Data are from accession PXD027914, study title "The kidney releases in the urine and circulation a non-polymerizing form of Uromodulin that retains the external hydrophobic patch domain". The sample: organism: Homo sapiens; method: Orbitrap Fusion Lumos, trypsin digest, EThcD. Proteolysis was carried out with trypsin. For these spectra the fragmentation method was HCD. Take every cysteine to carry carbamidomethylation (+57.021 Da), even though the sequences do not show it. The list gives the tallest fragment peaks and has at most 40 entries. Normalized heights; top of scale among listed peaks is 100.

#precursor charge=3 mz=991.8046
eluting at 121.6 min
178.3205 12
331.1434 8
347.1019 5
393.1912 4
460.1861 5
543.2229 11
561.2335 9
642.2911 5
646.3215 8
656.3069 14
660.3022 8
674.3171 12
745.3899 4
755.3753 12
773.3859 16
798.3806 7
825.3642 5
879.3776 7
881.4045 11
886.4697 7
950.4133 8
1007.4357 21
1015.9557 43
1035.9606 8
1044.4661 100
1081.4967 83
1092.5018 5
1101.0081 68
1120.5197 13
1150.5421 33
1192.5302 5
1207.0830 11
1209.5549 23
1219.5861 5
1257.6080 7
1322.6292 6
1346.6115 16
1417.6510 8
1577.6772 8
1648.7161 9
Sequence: LGCETLVLGPGDIACAHQPGEYLEMSR (more likely than not, 70%); LGCETIVLGPGDIACAHQPGEYLEMSR (less likely, 30%)
Ions assigned, assuming the first: {"1044.4661": "y19^2", "1081.4967": "y9", "1101.0081": "y20^2", "1015.9557": "y18^2", "1150.5421": "y21^2", "1209.5549": "y10", "1007.4357": "y18-NH3^2", "1346.6115": "y11", "773.3859": "b7", "656.3069": "b6-H2O", "755.3753": "b7-H2O", "674.3171": "b6", "881.4045": "y15^2", "1207.0830": "y22^2", "543.2229": "b5-H2O", "1648.7161": "y14", "561.2335": "b5", "331.1434": "b3", "646.3215": "a6", "1577.6772": "y13", "1417.6510": "y12", "1035.9606": "y19-NH3^2", "1257.6080": "y23^2", "798.3806": "y6", "886.4697": "b8", "347.1019": "int. GCE", "460.1861": "b4", "1092.5018": "y20-NH3^2", "1192.5302": "y10-NH3", "393.1912": "y3", "745.3899": "a7"}